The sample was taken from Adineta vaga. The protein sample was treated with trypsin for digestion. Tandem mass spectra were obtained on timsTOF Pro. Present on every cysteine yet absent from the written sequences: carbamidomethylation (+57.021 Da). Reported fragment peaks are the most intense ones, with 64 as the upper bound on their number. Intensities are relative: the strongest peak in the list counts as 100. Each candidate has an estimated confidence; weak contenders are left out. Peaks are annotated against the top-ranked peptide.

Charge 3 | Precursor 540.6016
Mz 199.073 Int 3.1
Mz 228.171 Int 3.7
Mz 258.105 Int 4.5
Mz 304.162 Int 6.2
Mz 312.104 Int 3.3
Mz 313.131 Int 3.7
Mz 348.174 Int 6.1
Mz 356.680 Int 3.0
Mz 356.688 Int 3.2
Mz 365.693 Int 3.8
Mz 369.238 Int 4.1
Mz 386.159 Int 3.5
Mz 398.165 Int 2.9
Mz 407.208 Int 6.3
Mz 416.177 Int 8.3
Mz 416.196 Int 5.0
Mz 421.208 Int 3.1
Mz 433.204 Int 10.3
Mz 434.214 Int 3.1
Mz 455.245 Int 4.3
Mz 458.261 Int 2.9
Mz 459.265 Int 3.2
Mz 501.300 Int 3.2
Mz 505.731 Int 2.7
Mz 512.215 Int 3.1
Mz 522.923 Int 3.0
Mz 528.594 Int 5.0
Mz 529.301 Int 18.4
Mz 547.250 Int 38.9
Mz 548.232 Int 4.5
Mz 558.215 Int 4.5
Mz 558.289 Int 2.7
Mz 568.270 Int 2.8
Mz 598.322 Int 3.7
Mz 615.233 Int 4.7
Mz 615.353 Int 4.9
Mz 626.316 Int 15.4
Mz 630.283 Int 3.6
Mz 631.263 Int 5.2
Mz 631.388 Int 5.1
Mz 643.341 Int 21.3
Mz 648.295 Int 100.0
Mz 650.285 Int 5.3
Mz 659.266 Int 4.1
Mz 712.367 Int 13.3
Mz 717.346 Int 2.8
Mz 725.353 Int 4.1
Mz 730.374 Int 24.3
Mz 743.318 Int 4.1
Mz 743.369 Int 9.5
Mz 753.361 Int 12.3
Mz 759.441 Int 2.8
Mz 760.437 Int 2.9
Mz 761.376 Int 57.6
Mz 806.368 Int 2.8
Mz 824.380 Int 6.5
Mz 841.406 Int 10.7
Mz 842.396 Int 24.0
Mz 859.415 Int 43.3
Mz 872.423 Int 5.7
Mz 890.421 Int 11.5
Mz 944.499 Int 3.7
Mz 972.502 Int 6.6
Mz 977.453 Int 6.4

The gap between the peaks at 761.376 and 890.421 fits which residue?
The spacing comes out at 129.045. That corresponds to glutamate (E), residue mass 129.043.

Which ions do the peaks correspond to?
b2 = 228.171, y2 = 304.162, b7-18^2+ = 356.688, b7^2+ = 365.693, y3-17 = 416.177, b8-18^2+ = 421.208, y3 = 433.204, b4 = 458.261, a5 = 501.300, b5 = 529.301, y4 = 547.250, b6-17 = 626.316, y5-18 = 630.283, y5-17 = 631.263, b6 = 643.341, y5 = 648.295, b7-18 = 712.367, b7 = 730.374, y6-18 = 743.369, y6 = 761.376, b8-18 = 841.406, b8-17 = 842.396, b8 = 859.415, y7 = 890.421, a9 = 944.499, b9 = 972.502, y8 = 977.453

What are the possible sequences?
KVTEANSELTNEER
Posterior probability: 99%

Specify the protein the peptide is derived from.
14-3-3 domain-containing protein (XAT740_LOCUS57134, A0A816FJQ5, Adineta ricciae), residues 29 to 42; number of other genes with the same peptide: 3.

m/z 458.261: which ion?
mz=458.261; ion=b4; description=the first 4 residues (KVTE), charge 1+

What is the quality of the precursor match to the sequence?
theoretical_mz=540.6006; error=+1.9 ppm.